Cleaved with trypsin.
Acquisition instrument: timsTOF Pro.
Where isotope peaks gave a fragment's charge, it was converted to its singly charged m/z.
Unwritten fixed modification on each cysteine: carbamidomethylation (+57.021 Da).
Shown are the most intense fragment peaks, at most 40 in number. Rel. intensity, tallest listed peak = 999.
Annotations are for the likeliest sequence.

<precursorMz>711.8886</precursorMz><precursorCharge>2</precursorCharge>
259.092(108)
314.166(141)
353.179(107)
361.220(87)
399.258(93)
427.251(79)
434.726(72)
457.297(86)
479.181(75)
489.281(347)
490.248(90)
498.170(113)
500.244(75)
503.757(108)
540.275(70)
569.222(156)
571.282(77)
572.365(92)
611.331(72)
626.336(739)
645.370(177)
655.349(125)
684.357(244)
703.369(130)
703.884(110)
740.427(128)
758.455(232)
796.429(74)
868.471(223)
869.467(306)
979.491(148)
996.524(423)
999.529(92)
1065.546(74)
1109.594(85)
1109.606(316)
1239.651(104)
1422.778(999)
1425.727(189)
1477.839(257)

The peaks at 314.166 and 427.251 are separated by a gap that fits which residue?
The separation is 113.085, consistent with leucine or isoleucine (L/I) at residue mass 113.084.

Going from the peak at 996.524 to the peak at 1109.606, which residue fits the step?
Between the peaks lies a gap of 113.082, matching leucine or isoleucine (L/I), for which the residue mass is 113.084.

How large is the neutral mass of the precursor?
Take the m/z, subtract 1.00728, multiply what remains by 2, and you get 1421.763 Da.

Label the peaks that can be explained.
b3 314.166, y3 361.220, a4 399.258, b4 427.251, y4 489.281, y8-NH3 2+ 490.248, y5 626.336, y11 2+ 655.349, b6 684.357, parent-NH3 2+ 703.369, y7 868.471, y8-NH3 979.491, y8 996.524, y9 1109.606, parent 1422.778

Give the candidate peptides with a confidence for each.
  LAEIQELHQSVR (99%)

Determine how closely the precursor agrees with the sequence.
Compared with the calculated m/z (711.8886), the error amounts to 0.0 ppm.

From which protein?
Coiled-coil domain-containing protein 22 (CCDC22, O60826), residues 450 to 461.

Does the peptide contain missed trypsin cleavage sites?
It has none.

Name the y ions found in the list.
y3, y4, y5, y7, y8, y9 and y11.